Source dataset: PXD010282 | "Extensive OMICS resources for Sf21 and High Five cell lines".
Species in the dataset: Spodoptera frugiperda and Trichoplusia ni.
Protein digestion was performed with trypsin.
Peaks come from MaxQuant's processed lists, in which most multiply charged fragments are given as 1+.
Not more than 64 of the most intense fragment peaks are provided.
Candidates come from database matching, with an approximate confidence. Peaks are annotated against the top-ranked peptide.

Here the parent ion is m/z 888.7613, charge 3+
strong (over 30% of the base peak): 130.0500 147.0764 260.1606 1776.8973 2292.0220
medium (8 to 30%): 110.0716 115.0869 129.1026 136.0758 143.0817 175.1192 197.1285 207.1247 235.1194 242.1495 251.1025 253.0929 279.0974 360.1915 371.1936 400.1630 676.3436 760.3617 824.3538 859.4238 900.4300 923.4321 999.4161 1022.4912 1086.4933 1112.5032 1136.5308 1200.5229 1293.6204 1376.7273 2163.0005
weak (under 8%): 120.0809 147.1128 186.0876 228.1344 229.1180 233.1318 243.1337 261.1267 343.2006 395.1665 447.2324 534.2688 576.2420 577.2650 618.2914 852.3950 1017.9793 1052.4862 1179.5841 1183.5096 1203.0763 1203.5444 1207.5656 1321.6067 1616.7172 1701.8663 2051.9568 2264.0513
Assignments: 110.0716 is immonium H; 115.0869 is a2; 130.0500 is y1-NH3; 136.0758 is immonium Y; 143.0817 is b2; 147.0764 is y1; 207.1247 is int. PH-CO; 229.1180 is int. VE; 235.1194 is int. PH; 242.1495 is b3; 243.1337 is y2-NH3; 251.1025 is int. SY; 260.1606 is y2; 343.2006 is a4; 371.1936 is b4; 395.1665 is int. QEH; 618.2914 is int. PGVSYN; 676.3436 is b7; 1017.9793 is b19^2; 1179.5841 is b12; 1203.0763 is b22^2; 1203.5444 is y21-NH3^2; 1293.6204 is b13; 2163.0005 is b20; 2264.0513 is a21; 2292.0220 is b21
Candidate peptides: {"AAVEAPHPGVSYNPSYQEHQELLQ": "fairly confident"}
Formula: C118H174N32O39 | Calculated monoisotopic mass: 2663.2616 Da | Matched intensity: 53% | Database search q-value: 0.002 | Observed mass: 2663.262 Da | Specificity: one end was not made by the enzyme